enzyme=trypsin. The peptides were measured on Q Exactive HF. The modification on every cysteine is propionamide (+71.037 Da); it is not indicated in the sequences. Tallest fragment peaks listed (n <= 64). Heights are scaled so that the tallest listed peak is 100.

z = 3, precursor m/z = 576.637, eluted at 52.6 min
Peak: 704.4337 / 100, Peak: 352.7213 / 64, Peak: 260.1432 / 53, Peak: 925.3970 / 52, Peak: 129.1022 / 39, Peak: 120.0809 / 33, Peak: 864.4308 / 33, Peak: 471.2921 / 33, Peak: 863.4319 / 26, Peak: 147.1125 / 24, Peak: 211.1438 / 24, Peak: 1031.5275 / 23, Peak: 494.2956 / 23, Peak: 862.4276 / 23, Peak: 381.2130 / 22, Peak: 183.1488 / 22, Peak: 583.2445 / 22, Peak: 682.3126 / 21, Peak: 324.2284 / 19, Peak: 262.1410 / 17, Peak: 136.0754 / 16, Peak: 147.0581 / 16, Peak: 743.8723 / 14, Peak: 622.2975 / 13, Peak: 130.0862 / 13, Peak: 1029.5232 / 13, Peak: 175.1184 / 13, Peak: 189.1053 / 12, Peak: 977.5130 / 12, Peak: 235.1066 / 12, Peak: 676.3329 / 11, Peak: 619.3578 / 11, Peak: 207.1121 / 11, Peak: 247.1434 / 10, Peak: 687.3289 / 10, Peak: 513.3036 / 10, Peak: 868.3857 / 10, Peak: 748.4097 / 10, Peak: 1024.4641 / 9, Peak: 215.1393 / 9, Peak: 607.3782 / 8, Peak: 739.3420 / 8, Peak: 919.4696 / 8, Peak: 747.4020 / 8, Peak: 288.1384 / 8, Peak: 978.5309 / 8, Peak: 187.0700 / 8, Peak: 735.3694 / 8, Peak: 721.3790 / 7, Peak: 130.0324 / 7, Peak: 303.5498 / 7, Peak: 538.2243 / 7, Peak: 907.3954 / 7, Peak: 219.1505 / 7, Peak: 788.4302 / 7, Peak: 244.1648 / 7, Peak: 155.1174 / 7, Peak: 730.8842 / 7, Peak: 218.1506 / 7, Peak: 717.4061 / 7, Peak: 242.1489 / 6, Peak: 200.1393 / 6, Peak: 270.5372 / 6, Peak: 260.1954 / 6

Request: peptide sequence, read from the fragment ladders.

The precursor's neutral mass is 1726.889 Da, given m/z 576.637 and charge 3+.

Stepping through the y ions from the C-terminus, beginning from water plus a proton (19.018):
y1 147.1125: +128.0947 = K
y2 218.1506: +71.0381 = A
y3 381.2130: +163.0624 = Y
y4 494.2956: +113.0826 = L/I
y5 607.3782: +113.0826 = L/I
y6 704.4337: +97.0555 = P
Taking the last y ion from MH+ leaves 1023.46 = a gap that this step does not resolve

Reading the b ions from the N-terminus, with a proton (1.007) as the start:
b(n) 583.2445: +582.2372 = a gap that this step does not resolve
b(n) 682.3126: +99.0681 = V
b(n) 739.3420: +57.0294 = G
b(n) 868.3857: +129.0437 = E
b(n) 925.3970: +57.0113 = G
b(n) 1024.4641: +99.0671 = V

Reading, N- to C-terminus: {582.2372}VGEGVPLLYAK (unresolved stretches are given as masses). Any L could be I.

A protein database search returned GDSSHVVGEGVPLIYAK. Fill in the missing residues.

The gap of 582.2372 is GDSSHV, calculated 582.240.
Calculated mass 1726.889 Da; observed 1726.889 Da.

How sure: firm
Peak annotations:
147.1125: y1
218.1506: y2
381.2130: y3
494.2956: y4
607.3782: y5
704.4337: y6
352.7213: y6++
583.2445: b6
682.3126: b7
739.3420: b8
868.3857: b9
925.3970: b10
1024.4641: b11
129.1022: y1-H2O
130.0862: y1-NH3
200.1393: y2-H2O
907.3954: b10-H2O
324.2284: internal PLI
136.0754: immonium Y